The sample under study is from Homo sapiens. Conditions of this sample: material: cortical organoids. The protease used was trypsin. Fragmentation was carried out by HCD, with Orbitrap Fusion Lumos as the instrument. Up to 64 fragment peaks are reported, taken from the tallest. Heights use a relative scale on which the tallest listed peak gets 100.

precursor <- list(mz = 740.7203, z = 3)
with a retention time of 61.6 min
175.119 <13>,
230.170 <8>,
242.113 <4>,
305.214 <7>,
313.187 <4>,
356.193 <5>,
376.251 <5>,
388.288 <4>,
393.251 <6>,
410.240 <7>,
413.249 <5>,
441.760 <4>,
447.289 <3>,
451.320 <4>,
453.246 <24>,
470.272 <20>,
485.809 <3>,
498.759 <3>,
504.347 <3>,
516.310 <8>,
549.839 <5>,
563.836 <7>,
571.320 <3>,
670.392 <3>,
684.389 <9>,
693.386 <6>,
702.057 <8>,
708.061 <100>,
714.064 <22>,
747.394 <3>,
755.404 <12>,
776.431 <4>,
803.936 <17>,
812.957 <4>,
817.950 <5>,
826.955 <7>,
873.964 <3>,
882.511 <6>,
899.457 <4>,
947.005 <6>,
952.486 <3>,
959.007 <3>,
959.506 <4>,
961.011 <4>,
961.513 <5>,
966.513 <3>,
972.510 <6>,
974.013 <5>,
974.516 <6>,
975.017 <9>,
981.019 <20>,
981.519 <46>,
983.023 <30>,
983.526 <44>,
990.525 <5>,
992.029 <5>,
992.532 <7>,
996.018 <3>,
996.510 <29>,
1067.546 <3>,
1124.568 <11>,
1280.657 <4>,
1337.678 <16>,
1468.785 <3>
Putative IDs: {"[TMTpro]-AAS[Phospho]LRGGVGAPGSPSTPPTR": 0.99}
PTMs: a TMTpro tag on the N-terminus and phosphorylation on S3
Elemental formula: C85[13C]7H156N27[15N]2O32P
Calculated mass: 2219.1384 Da
Bond coverage: 14 of 19
Protein: Protein phosphatase 1H (PPM1H, Q9ULR3)
Residues: 209-228
Species: Homo sapiens
What each peak is:
175.119 <13> [y1],
230.170 <8> [unassigned],
242.113 <4> [internal PGS],
305.214 <7> [whole tag],
313.187 <4> [unassigned],
356.193 <5> [y3-NH3],
376.251 <5> [b1],
388.288 <4> [unassigned],
393.251 <6> [b5-H3PO4^2],
410.240 <7> [unassigned],
413.249 <5> [unassigned],
441.760 <4> [unassigned],
447.289 <3> [b2],
451.320 <4> [unassigned],
453.246 <24> [y4-NH3],
470.272 <20> [y4],
485.809 <3> [unassigned],
498.759 <3> [y10^2],
504.347 <3> [unassigned],
516.310 <8> [b3-H3PO4],
549.839 <5> [unassigned],
563.836 <7> [b10-H3PO4^2],
571.320 <3> [y5],
670.392 <3> [unassigned],
684.389 <9> [b13-H3PO4^2],
693.386 <6> [unassigned],
702.057 <8> [unassigned],
708.061 <100> [precursor-H3PO4^3],
714.064 <22> [unassigned],
747.394 <3> [y16^2],
755.404 <12> [y7],
776.431 <4> [b15-H3PO4^2],
803.936 <17> [y17^2],
812.957 <4> [unassigned],
817.950 <5> [unassigned],
826.955 <7> [b16-H3PO4^2],
873.964 <3> [y19-H3PO4^2],
882.511 <6> [unassigned],
899.457 <4> [y9],
947.005 <6> [unassigned],
952.486 <3> [unassigned],
959.007 <3> [unassigned],
959.506 <4> [unassigned],
961.011 <4> [unassigned],
961.513 <5> [unassigned],
966.513 <3> [unassigned],
972.510 <6> [unassigned],
974.013 <5> [unassigned],
974.516 <6> [unassigned],
975.017 <9> [unassigned],
981.019 <20> [unassigned],
981.519 <46> [unassigned],
983.023 <30> [unassigned],
983.526 <44> [unassigned],
990.525 <5> [unassigned],
992.029 <5> [unassigned],
992.532 <7> [unassigned],
996.018 <3> [unassigned],
996.510 <29> [y10],
1067.546 <3> [y11],
1124.568 <11> [y12],
1280.657 <4> [y14],
1337.678 <16> [y15],
1468.785 <3> [unassigned]